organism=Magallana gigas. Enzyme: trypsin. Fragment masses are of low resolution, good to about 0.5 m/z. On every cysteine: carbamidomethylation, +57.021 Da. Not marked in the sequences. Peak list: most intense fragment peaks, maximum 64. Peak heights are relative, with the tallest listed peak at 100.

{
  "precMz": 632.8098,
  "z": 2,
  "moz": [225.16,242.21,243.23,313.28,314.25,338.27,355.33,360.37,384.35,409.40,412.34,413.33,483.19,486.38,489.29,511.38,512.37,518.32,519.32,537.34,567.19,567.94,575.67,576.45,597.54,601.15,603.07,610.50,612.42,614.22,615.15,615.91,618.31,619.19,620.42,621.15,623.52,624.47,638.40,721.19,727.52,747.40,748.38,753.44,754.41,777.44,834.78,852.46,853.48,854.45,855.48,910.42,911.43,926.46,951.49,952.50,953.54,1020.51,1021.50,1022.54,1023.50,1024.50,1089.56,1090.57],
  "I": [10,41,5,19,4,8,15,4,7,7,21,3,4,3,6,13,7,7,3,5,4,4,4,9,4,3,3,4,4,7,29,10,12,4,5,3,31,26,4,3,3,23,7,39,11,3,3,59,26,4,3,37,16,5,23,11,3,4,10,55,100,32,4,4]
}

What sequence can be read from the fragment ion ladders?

Precursor m/z = 632.8098, charge = 2+, neutral mass = 1263.605 Da.

y ladder, read from the C-terminal end, beginning with water plus a proton (19.018):
y 360.37: +341.35 = residues not identified by this step
y 489.29: +128.92 = E
y 618.31: +129.02 = E
y 747.40: +129.09 = E
y 910.42: +163.02 = Y
y 1023.50: +113.08 = L/I
From the end of the y ladder to the whole peptide (MH+): 241.11 = a gap that could be K/Q + L/I

In the b series, reading runs from the N-terminus and begins at a proton (1.007):
b2 242.21: +241.20 = a gap that could be K/Q + L/I
b3 355.33: +113.12 = L/I
b4 518.32: +162.99 = Y
b 1090.57: +572.25 = residues not identified by this step
Delta (MH+ - H2O - last b): 156.03 = R

Across the two ladders, b 1090.57 to the complement of y 360.37: 185.32 = a gap that could be A + N, or G + K/Q

Combined: <241.20>LYEEE<185.32>R. These steps give only the mass of each gap. Each L may be isoleucine.

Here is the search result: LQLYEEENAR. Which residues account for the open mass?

241.20 Da is LQ, whose residues add up to 241.143.
185.32 Da is NA, whose residues add up to 185.080.
Peptide mass: 1263.610 Da (calculated).

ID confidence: very strong
Peaks accounted for: {"225.16": "b2-NH3+", "242.21": "b2+", "338.27": "b3-NH3+", "355.33": "b3+", "360.37": "y3+", "489.29": "y4+", "518.32": "b4+", "519.32": "b4+ iso1", "576.45": "y9++", "618.31": "y5+", "619.19": "y5+ iso1", "623.52": "precursor-H2O++", "747.40": "y6+", "910.42": "y7+", "911.43": "y7+ iso1", "1023.50": "y8+", "1024.50": "y8+ iso1", "1090.57": "b9+"}